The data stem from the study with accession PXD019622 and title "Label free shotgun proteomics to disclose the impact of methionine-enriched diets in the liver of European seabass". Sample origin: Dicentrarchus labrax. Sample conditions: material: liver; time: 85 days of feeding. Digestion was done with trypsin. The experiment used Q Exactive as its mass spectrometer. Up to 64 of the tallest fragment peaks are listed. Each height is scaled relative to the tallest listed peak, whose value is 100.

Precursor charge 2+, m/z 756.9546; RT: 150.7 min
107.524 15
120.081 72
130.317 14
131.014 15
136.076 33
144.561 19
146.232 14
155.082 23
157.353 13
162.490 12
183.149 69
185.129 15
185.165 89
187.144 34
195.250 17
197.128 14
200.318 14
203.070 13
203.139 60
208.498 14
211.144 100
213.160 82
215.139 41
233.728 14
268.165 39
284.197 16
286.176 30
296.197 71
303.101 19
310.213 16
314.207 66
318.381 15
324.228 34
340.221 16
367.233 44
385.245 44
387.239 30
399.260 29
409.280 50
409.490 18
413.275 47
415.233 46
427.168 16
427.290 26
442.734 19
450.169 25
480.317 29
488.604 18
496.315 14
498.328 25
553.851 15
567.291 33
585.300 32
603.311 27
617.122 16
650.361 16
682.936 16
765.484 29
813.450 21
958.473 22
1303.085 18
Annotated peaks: 203.139 y2 +LA; 413.275 y4 +PL; 213.160 b2 +VI; 314.207 b3 +T; 427.290 b4 +I; 498.328 b5 +A; 765.484 b8 +PGL; 185.129 y2-H2O; 496.315 y5-H2O; 296.197 b3-H2O; 409.280 b4-H2O; 480.317 b5-H2O; 185.165 a2; 268.165 internal-PGL; 286.176 internal-TIA; 324.228 internal-PLL; 399.260 internal-ITIA; 415.233 internal-PGLF; 603.311 internal-PGLFST; 120.081 immonium F
Sequences that fit: {"VITIAPGLFSTPLLA": "99%"}
Modifications: none
Calculated mass: 1511.8963 Da
Precursor error: -1.1 ppm
Intensity explained: 47%
Protein match: 3-hydroxyacyl-CoA dehydrogenase type-2 (A0A8P4GI44)
Species: Dicentrarchus labrax
Order not fixed by the main ion series: V1-I2, P6-L8, F9-T11, P12-L13, L14-A15